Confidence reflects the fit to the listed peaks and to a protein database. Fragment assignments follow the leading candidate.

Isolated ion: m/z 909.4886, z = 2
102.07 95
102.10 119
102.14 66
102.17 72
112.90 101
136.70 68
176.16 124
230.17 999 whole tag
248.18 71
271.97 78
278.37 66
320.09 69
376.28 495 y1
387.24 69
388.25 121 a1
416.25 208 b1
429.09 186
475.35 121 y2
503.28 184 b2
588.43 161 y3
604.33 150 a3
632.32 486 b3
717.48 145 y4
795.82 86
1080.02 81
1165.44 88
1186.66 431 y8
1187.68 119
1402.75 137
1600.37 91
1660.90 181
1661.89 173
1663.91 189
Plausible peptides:
1) [TMT6plex]-WSEPNEEELVK[TMT6plex] (0.99)
PTMs: a TMT 6/10/11-plex tag on the N-terminus and a TMT 6/10/11-plex tag on K11 | Chemical formula: C76[13C]8H130N16[15N]2O26 | Theoretical neutral mass: 1816.9613 Da | Explained intensity: 60% | Cleavages seen: 7 of 10 | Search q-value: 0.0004 | Observed mass: 1816.963 Da

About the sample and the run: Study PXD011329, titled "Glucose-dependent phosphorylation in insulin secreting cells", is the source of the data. Sample organism: Rattus norvegicus. Conditions of this sample: strain: INS-1E; material: cell lysate; medium: Krebs-Ringer bicarbonate HEPES buffer; multiplexed conditions: high glucose 16.7 mM and low glucose 2.5 mM at 5, 30 and 60 min. Digestion protease: trypsin. Instrument for these spectra: LTQ Orbitrap Elite.